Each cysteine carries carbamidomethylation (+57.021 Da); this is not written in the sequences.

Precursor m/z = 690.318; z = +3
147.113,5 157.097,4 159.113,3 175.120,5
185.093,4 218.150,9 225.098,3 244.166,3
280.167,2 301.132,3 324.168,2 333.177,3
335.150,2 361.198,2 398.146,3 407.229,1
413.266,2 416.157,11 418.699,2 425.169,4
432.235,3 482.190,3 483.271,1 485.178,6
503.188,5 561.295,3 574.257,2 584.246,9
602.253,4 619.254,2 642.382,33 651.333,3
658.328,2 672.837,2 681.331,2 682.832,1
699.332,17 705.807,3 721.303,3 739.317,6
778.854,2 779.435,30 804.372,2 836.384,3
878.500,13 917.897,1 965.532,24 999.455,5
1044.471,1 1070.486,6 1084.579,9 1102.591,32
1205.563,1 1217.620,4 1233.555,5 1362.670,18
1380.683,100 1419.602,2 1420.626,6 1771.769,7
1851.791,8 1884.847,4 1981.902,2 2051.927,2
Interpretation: SPITNHGFTDYHGPPDDAK
Estimated probability: 0.99
Could also be: none in contention
Modifications: none | Intensity explained: 23% | Bonds covered: 11 of 18 | Measured neutral mass: 2067.932 Da
Identified fragments:
* 147.113 = y(1)
* 157.097 = a(2)
* 185.093 = b(2)
* 218.150 = y(2)
* 280.167 = b(3)-H2O
* 333.177 = y(3)
* 416.157 = int(DYH)
* 418.699 = y(8) 2+
* 425.169 = int(PPDD)
* 699.332 = y(7)
* 705.807 = b(13)-NH3 2+
* 778.854 = y(14) 2+
* 836.384 = y(8)
* 917.897 = b(17)-NH3 2+
* 999.455 = y(9)
* 1070.486 = b(10)
* 1205.563 = a(11)
* 1233.555 = b(11)
* 1419.602 = y(13)
* 1771.769 = y(16)
* 1851.791 = b(17)
* 1884.847 = y(17)
* 1981.902 = y(18)

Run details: Sample: Sordaria macrospora. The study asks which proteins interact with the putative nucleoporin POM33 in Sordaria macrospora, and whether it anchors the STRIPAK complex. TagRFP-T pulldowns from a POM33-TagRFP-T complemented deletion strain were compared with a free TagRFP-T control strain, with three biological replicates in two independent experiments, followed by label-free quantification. Conditions of this sample: material: mycelium; medium: biomalt maize medium (BMM), liquid; time: 3 days growth; extract: anti-TagRFP-T pulldown, in-gel tryptic digest. Proteins were digested with trypsin. Spectra were acquired on Q Exactive HF. Charge deconvolution was applied to those fragments whose charge was readable.